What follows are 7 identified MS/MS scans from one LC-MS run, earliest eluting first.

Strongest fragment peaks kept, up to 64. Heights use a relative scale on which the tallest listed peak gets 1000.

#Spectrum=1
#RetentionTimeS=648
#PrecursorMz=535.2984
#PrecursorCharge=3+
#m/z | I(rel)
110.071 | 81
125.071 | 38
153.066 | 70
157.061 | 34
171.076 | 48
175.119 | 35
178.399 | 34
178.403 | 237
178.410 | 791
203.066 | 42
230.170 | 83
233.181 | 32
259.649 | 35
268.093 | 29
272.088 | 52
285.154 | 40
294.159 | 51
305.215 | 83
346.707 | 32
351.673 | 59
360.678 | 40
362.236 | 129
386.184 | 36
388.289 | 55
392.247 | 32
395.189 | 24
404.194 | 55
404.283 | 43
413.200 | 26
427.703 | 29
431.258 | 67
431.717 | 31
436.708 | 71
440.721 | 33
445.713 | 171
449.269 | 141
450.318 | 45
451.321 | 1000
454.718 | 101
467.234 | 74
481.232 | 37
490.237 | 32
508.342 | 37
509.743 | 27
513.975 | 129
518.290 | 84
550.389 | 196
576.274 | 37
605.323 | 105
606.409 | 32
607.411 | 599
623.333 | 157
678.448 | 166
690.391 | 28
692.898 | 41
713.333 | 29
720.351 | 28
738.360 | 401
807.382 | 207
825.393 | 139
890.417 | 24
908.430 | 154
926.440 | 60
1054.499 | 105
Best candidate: (+304.21)-GSSSDSTAGVK(+304.21), probability 0.99
Precursor error: +1.5 ppm
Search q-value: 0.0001
Precursor neutral mass: 1602.873 Da
Residues whose order the peaks leave open: none
Matched peaks: 451.321 -> y(1), 607.411 -> y(3), 738.360 -> b(5), 807.382 -> b(6)-18, 550.389 -> y(2), 678.448 -> y(4), 623.333 -> b(4), 908.430 -> b(7)-18, 449.269 -> b(2), 825.393 -> b(6), 362.236 -> b(1), 605.323 -> b(4)-18, 1054.499 -> b(9), 518.290 -> b(3)-18, 305.215 -> tag ion, 431.258 -> b(2)-18, 926.440 -> b(7), 203.066 -> int(SD), 720.351 -> b(5)-18

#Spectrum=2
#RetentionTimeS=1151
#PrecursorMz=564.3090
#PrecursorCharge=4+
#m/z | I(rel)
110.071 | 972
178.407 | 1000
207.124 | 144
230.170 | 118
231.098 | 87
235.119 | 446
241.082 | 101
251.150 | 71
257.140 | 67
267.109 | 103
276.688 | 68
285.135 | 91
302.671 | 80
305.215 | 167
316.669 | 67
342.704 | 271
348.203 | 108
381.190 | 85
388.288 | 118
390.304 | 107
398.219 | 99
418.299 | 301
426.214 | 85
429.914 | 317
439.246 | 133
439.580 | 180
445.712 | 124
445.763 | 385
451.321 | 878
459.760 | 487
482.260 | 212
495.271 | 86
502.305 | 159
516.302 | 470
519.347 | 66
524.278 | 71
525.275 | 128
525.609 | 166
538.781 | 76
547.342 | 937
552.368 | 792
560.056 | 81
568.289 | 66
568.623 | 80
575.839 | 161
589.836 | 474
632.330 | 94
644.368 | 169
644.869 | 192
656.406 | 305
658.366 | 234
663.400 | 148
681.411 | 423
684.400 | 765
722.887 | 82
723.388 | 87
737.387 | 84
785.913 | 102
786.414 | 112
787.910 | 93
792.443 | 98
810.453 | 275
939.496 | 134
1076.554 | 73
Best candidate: (+304.21)-IEHPHLFHEEETK(+304.21), probability 0.99
Precursor error: +1.3 ppm
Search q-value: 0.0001
Precursor neutral mass: 2253.207 Da
Residues whose order the peaks leave open: none
Matched peaks: 110.071 -> imm. H, 547.342 -> b(2), 451.321 -> y(1), 552.368 -> y(2), 684.400 -> b(3), 459.760 -> b(5)^2+, 589.836 -> b(7)^2+, 516.302 -> b(6)^2+, 235.119 -> int(HP), 681.411 -> y(3), 656.406 -> a(3), 418.299 -> b(1), 810.453 -> y(4), 342.704 -> b(3)^2+, 658.366 -> b(8)^2+, 482.260 -> b(9)^3+, 439.580 -> b(8)^3+ 13C, 305.215 -> tag ion, 525.609 -> b(10)^3+ 13C, 663.400 -> y(3)-18, 207.124 -> int(HP-28), 939.496 -> y(5), 439.246 -> b(8)^3+, 525.275 -> b(10)^3+, 786.414 -> y(10)^2+ 13C, 348.203 -> int(PHL), 390.304 -> a(1), 267.109 -> int(EH), 785.913 -> y(10)^2+, 398.219 -> int(HLF), 792.443 -> y(4)-18, 632.330 -> int(PHLFH), 285.135 -> int(FH), 723.388 -> b(9)^2+ 13C, 231.098 -> int(ET), 495.271 -> int(PHLF), 737.387 -> y(9)^2+, 722.887 -> b(9)^2+, 560.056 -> precursor-17^4+, 568.623 -> b(11)^3+ 13C, 538.781 -> y(6)^2+, 1076.554 -> y(6), 524.278 -> y(10)^3+, 251.150 -> int(HL), 276.688 -> y(2)^2+, 257.140 -> int(FH-28), 568.289 -> b(11)^3+, 519.347 -> a(2)

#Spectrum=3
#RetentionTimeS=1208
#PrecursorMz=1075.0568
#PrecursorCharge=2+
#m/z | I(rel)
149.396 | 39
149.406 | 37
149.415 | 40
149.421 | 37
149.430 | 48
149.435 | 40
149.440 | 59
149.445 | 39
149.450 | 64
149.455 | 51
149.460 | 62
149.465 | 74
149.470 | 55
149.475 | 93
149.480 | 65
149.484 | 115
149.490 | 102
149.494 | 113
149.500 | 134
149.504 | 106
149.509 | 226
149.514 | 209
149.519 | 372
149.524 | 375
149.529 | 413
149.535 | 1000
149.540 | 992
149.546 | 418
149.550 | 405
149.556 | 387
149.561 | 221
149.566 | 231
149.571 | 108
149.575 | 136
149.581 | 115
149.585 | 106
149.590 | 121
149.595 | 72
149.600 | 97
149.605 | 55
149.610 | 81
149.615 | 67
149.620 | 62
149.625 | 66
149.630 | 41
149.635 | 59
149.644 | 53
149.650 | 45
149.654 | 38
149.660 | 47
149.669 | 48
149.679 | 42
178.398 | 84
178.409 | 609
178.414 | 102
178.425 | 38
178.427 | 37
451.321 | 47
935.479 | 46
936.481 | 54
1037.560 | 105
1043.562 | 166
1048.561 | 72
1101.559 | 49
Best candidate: (+304.21)-SAQQESLPYNM(+15.99)EK(+304.21), probability 0.90
Precursor error: -1.3 ppm
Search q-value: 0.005
Precursor neutral mass: 2148.099 Da
Residues whose order the peaks leave open: S1-S6, P8-E12
Matched peaks: 1037.560 -> y(6)-64, 1048.561 -> b(7), 1101.559 -> y(6), 451.321 -> y(1), 935.479 -> b(6)

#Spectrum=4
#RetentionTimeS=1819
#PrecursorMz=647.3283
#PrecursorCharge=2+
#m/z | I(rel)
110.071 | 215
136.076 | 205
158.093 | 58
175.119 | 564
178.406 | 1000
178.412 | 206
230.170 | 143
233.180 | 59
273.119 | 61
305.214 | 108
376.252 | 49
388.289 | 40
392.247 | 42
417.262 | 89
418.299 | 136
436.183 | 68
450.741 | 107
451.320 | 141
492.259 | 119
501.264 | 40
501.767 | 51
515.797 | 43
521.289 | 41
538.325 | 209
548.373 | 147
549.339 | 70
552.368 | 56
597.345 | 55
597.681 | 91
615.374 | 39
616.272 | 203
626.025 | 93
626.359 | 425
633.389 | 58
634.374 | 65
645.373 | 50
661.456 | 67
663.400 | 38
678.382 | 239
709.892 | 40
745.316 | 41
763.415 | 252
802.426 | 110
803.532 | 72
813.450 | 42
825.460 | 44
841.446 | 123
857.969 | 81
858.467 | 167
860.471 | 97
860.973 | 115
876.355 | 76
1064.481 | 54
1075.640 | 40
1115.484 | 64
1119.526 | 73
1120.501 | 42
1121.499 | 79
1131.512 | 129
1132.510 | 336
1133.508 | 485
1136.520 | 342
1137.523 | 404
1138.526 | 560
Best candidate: (+304.21)-LMEYYDR, probability 0.99
Precursor error: +1.9 ppm
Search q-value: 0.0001
Precursor neutral mass: 1292.642 Da
Residues whose order the peaks leave open: Y5-D6
Matched peaks: 175.119 -> y(1), 678.382 -> b(3), 136.076 -> imm. Y, 616.272 -> y(4), 418.299 -> b(1), 841.446 -> b(4), 305.214 -> tag ion, 876.355 -> y(6), 1119.526 -> b(6), 549.339 -> b(2), 436.183 -> y(3)-17, 273.119 -> y(2)-17, 158.093 -> y(1)-17, 813.450 -> a(4), 745.316 -> y(5)

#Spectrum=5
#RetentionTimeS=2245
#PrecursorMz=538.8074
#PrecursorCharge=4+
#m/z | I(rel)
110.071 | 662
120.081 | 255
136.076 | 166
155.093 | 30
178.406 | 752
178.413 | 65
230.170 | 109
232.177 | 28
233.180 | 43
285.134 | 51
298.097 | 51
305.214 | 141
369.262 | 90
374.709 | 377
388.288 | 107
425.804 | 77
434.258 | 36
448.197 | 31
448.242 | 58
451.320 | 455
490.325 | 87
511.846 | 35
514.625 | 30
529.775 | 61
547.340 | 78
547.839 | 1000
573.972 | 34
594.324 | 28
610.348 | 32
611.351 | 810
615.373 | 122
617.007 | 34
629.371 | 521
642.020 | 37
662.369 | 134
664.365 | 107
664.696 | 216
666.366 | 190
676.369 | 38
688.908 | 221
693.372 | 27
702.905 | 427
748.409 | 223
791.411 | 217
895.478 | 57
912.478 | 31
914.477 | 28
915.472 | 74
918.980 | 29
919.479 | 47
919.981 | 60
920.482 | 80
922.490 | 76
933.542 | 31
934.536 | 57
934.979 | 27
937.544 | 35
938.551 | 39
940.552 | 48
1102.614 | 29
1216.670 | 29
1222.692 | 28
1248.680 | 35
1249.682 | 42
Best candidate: (+304.21)-K(+304.21)IEDYFHC(+57.02)K(+304.21), probability 0.99
Precursor error: +1.7 ppm
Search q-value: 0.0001
Precursor neutral mass: 2151.200 Da
Residues whose order the peaks leave open: none
Matched peaks: 547.839 -> b(4)^2+, 611.351 -> y(2), 110.071 -> imm. H, 629.371 -> b(5)^2+, 451.320 -> y(1), 702.905 -> b(6)^2+, 374.709 -> y(3)^2+, 120.081 -> imm. F, 748.409 -> y(3), 136.076 -> imm. Y, 305.214 -> tag ion, 369.262 -> b(1)^2+, 490.325 -> b(3)^2+, 425.804 -> b(2)^2+, 529.775 -> y(5)^2+, 448.242 -> y(4)^2+, 895.478 -> y(4), 285.134 -> int(FH), 298.097 -> int(HC(+57.02)), 448.197 -> int(YFH), 514.625 -> b(7)^3+, 594.324 -> y(2)-17

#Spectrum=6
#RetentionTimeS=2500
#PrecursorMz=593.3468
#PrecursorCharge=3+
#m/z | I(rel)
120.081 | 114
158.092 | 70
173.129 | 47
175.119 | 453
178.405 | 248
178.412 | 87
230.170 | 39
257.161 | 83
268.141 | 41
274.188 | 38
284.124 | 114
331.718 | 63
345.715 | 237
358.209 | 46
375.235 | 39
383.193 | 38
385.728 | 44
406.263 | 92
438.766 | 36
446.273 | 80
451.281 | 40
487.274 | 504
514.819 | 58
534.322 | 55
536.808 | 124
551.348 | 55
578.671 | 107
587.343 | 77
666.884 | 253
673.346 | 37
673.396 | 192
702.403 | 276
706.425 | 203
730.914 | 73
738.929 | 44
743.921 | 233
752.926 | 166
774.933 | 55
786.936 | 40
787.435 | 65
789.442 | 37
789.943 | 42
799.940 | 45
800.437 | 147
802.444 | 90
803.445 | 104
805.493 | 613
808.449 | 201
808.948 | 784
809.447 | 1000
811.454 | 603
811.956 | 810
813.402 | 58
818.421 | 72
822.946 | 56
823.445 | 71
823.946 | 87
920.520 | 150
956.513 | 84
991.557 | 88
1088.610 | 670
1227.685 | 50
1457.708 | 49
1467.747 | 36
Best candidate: (+304.21)-TQRPADVIFATVR, probability 0.99
Precursor error: +0.8 ppm
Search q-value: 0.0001
Precursor neutral mass: 1777.019 Da
Residues whose order the peaks leave open: I8-F9
Matched peaks: 1088.610 -> y(10), 805.493 -> y(7), 487.274 -> b(6)^2+, 175.119 -> y(1), 702.403 -> b(10)^2+, 666.884 -> b(9)^2+, 345.715 -> b(3)^2+, 743.921 -> b(11)-18^2+, 706.425 -> y(6), 673.396 -> b(3)-17, 752.926 -> b(11)^2+, 920.520 -> y(8), 536.808 -> b(7)^2+, 284.124 -> int(PAD), 120.081 -> imm. F, 406.263 -> b(1), 991.557 -> y(9), 956.513 -> b(6)-17, 257.161 -> y(2)-17, 446.273 -> y(4), 587.343 -> precursor-18^3+, 158.092 -> y(1)-17, 534.322 -> b(2), 1227.685 -> y(11)-17, 358.209 -> y(3)-17, 385.728 -> b(4)-17^2+, 375.235 -> y(3), 383.193 -> int(PADV), 274.188 -> y(2)

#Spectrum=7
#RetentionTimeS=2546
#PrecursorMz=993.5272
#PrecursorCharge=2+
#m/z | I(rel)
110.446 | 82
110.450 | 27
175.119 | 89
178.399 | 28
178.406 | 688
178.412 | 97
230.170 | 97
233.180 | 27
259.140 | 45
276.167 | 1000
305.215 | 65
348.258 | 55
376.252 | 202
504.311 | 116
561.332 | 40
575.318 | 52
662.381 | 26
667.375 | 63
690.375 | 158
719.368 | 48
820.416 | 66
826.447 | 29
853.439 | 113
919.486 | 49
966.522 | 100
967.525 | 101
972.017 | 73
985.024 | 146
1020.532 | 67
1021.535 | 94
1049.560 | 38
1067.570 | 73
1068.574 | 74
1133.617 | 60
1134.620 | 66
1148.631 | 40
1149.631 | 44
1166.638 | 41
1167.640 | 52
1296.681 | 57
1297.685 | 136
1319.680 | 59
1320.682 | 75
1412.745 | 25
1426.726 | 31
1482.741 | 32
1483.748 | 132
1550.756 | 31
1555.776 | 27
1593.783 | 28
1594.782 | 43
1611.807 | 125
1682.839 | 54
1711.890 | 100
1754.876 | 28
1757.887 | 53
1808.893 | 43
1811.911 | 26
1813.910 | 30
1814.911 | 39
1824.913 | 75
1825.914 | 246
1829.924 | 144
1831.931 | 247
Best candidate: (+304.21)-AQGEYLTVTGSLADTR, probability 0.99
Precursor error: +0.4 ppm
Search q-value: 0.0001
Precursor neutral mass: 1985.040 Da
Residues whose order the peaks leave open: G10-S11, L12-D14
Matched peaks: 276.167 -> y(2), 376.252 -> b(1), 690.375 -> b(4), 504.311 -> b(2), 853.439 -> b(5), 967.525 -> b(6) 13C, 966.522 -> b(6), 175.119 -> y(1), 1068.574 -> b(7) 13C, 1067.570 -> b(7), 1020.532 -> y(10), 1134.620 -> y(11) 13C, 820.416 -> y(8), 305.215 -> tag ion, 1133.617 -> y(11), 1296.681 -> y(12), 348.258 -> a(1), 575.318 -> y(5), 1167.640 -> b(8) 13C, 919.486 -> y(9), 719.368 -> y(7), 259.140 -> y(2)-17, 1149.631 -> b(8)-18 13C, 1594.782 -> y(15)-17 13C, 1166.638 -> b(8), 561.332 -> b(3), 1148.631 -> b(8)-18, 1049.560 -> b(7)-18, 1482.741 -> y(14), 1593.783 -> y(15)-17, 662.381 -> a(4)

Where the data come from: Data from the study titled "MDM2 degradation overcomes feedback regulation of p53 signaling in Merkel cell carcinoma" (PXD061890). Derived from Homo sapiens. Peptides were produced with trypsin as the protease. Fragmentation was carried out by HCD, with Orbitrap Fusion Lumos as the instrument.